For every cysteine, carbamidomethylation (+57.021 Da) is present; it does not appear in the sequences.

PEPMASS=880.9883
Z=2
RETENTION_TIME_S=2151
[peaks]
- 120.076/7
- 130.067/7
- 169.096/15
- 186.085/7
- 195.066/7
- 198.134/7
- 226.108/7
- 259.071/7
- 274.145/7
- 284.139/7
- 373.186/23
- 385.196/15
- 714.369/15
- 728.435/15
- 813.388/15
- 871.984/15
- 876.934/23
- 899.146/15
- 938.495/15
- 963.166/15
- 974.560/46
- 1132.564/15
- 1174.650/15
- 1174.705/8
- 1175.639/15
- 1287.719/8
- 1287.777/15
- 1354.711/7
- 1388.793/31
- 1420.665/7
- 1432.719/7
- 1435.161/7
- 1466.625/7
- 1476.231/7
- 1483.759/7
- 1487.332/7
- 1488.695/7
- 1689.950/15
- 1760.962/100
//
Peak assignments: {"974.560": "y9", "1174.650": "y11", "1287.777": "y12", "1388.793": "y13", "1689.950": "y16", "169.096": "b2", "373.186": "b4", "1483.759": "b15-H2O", "871.984": "parent-H2O 2+", "1760.962": "parent"}
Assignment: APGFTLSIADLNSTILK [good, 90%]
Modified residues: none
Theoretical neutral mass: 1759.9720 Da
Precursor mass error: -5.6 ppm
Matched intensity: 49%
Bonds covered: 6 of 16
Order not fixed by the main ion series: G3-F4, S7-I8, A9-K17

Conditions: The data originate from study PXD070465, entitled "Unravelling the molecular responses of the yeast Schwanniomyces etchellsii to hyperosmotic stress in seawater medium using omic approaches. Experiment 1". Conditions of this sample: organism: Schwanniomyces etchellsii; strain: CECT 11406; material: yeast cells. The sample was digested using trypsin. Measurements were performed with TripleTOF 6600+ as the instrument.